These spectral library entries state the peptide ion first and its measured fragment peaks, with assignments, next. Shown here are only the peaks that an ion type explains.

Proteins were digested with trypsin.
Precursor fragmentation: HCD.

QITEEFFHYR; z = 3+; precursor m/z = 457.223
110.072 30 H immonium
120.081 100 F immonium
136.076 21 Y immonium
175.120 24 y1
203.103 25 int TE-28
214.156 16 a2
224.140 7 b2-18
231.098 18 int TE
238.125 20 y3^2
311.660 9 y4^2
338.183 25 y2
360.142 6 int TEE
440.710 10 y6-18^2
475.242 35 y3
505.230 9 y7-18^2
583.276 16 b5-18
622.312 32 y4
769.382 18 y5
898.424 20 y6
Confidence: 99%